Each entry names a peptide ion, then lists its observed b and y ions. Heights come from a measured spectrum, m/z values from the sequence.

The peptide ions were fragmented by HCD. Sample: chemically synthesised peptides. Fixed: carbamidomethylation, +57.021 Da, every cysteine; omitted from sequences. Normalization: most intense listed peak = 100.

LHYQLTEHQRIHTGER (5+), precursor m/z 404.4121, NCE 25
175.12 5 y1
181.10 1 y3^2
231.62 5 y4^2
251.15 29 b2
271.64 2 b4^2
300.15 2 y5^2
332.85 1 y8^3
361.18 10 y3
378.54 36 y9^3
414.21 16 b3
421.55 26 y10^3
434.74 5 y7^2
443.23 2 b7^2
455.23 100 y11^3
462.23 8 y4
492.93 26 y12^3
498.77 21 y8^2
542.27 25 b4
567.30 20 y9^2
631.82 7 y10^2
655.36 2 b5
682.34 6 y11^2

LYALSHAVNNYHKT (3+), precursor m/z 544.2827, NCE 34
120.07 4 y1
248.16 74 y2
277.15 61 b2
343.19 2 b6^2
348.19 22 b3
378.71 2 b7^2
385.22 38 y3
438.22 2 y7^2
473.74 4 y8^2
542.27 49 y9^2
548.28 9 y4
585.79 54 y10^2
642.33 29 y11^2
662.33 7 y5
677.85 100 y12^2
756.39 23 b13^2
759.38 48 y13^2
776.37 26 y6
875.44 31 y7
946.47 41 y8
1083.53 12 y9
1083.56 12 b10
1170.57 12 y10
1283.65 2 y11

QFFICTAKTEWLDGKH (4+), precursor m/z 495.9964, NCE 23
156.08 39 y1
171.10 5 y3^2
228.61 6 y4^2
276.13 7 b2
285.16 9 y5^2
341.19 9 y3
378.20 7 y6^2
395.54 3 y10^3
423.20 4 b3
429.22 8 y11^3
456.22 55 y4
482.57 100 y12^3
493.24 2 y8^2
520.26 88 y13^3
536.29 3 b4
557.29 6 y9^2
569.28 88 y14^3
592.81 9 y10^2
613.80 5 b10^2
618.31 7 y15^3
643.33 20 y11^2
706.84 2 b11^2
723.35 32 y12^2
755.38 2 y6
779.89 6 y13^2

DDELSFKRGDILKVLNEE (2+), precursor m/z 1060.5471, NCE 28
148.06 2 y1
231.06 5 b2
277.10 7 y2
360.10 23 b3
391.15 16 y3
473.19 6 b4
504.23 15 y4
560.22 4 b5
582.27 3 b10^2
603.30 13 y5
638.81 2 b11^2
695.35 6 b12^2
707.29 1 b6
707.41 3 y12^2
731.39 22 y6
759.40 55 b13^2
780.94 2 y13^2
808.94 100 b14^2
824.46 5 y14^2
835.38 1 b7
844.48 9 y7
865.48 96 b15^2
881.00 12 y15^2
922.50 55 b16^2
945.52 38 y16^2
957.56 10 y8
987.02 74 b17^2
991.48 6 b8
1003.03 27 y17^2
1048.51 2 b9
1129.61 2 y10
1163.53 23 b10
1276.62 12 b11
1285.71 5 y11
1389.70 19 b12
1413.81 3 y12
1517.80 25 b13
1560.87 2 y13
1616.86 11 b14
1647.91 3 y14
1729.95 4 b15

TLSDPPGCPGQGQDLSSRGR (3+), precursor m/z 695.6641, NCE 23
215.14 25 b2
302.17 5 b3
338.20 1 y6^2
417.20 14 b4
514.25 2 b5
629.32 6 y12^2
709.33 1 y13^2
737.84 3 y14^2
786.37 17 y15^2
828.36 2 b8
834.90 100 y16^2
892.41 12 y17^2
927.43 1 b18^2
935.93 61 y18^2

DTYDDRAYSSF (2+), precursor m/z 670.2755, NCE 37
166.09 100 y1
217.08 20 b2
253.12 43 y2
340.15 4 y3
730.35 14 y6
766.30 19 b6
837.34 12 b7
845.38 29 y7
960.41 46 y8
1000.40 10 b8
1087.43 10 b9
1123.47 36 y9

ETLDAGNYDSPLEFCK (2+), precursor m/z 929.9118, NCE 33
147.11 19 y1
231.10 41 b2
307.14 93 y2
344.18 4 b3
454.21 99 y3
459.21 14 b4
498.23 1 y8^2
530.25 7 b5
583.25 54 y4
587.27 4 b6
665.29 6 y11^2
696.34 7 y5
701.31 5 b7
793.39 100 y6
864.37 3 b8
880.42 74 y7
979.40 2 b9
995.45 52 y8
1066.43 1 b10
1158.51 38 y9
1272.56 17 y10
1329.58 52 y11
1400.62 23 y12
1515.64 21 y13
1628.73 3 y14

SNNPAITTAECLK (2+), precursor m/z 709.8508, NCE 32
147.11 17 y1
202.08 80 b2
260.20 5 y2
316.13 19 b3
413.18 6 b4
420.23 18 y3
484.22 8 b5
549.27 15 y4
552.29 28 y10^2
597.30 5 b6
609.31 3 y11^2
620.31 23 y5
666.33 2 y12^2
721.35 34 y6
822.40 100 y7
935.49 48 y8
1006.52 27 y9
1103.58 89 y10
1217.62 6 y11

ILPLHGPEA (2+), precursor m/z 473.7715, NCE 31
219.10 1 y2
227.18 24 b2
324.23 1 b3
360.69 49 y7^2
373.17 10 y4
417.23 2 y8^2
510.23 48 y5
623.31 8 y6
720.37 100 y7
833.45 6 y8
857.49 1 b8

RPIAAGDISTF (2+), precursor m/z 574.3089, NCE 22
166.09 68 y1
254.16 3 b2
267.13 74 y2
341.19 6 b7^2
354.17 21 y3
367.25 4 b3
397.73 17 b8^2
438.28 5 b4
441.25 19 b9^2
491.77 10 b10^2
509.32 6 b5
566.34 2 b6
681.37 53 b7
710.34 2 y7
781.37 2 y8
794.45 91 b8
881.48 100 b9
982.53 66 b10

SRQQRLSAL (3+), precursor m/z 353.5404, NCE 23
132.10 15 y1
203.14 2 y2
244.14 1 b2
328.68 3 b5^2
385.23 2 b6^2
428.74 24 b7^2
464.26 100 b8^2
856.47 1 b7

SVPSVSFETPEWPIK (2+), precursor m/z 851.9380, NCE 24
147.11 4 y1
187.11 3 b2
284.16 7 b3
357.25 9 y3
371.19 4 b4
710.36 5 y12^2
758.89 100 y13^2
769.42 10 y6
870.47 8 y7
999.51 7 y8
1146.58 9 y9
1233.61 20 y10
1332.68 3 y11
1419.72 4 y12
1516.77 7 y13

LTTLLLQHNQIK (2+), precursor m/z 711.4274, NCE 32
147.11 26 y1
215.14 49 b2
260.20 18 y2
316.19 37 b3
384.21 1 y6^2
388.26 7 y3
429.27 42 b4
440.75 9 y7^2
497.30 19 y8^2
502.30 45 y4
517.80 2 b9^2
542.35 18 b5
553.84 19 y9^2
581.83 6 b10^2
604.36 35 y10^2
639.36 69 y5
654.89 24 y11^2
767.42 51 y6
783.50 2 b7
880.50 100 y7
920.56 5 b8
993.58 66 y8
1034.60 6 b9
1106.67 19 y9
1162.66 12 b10
1207.72 24 y10
1275.74 5 b11
1308.76 3 y11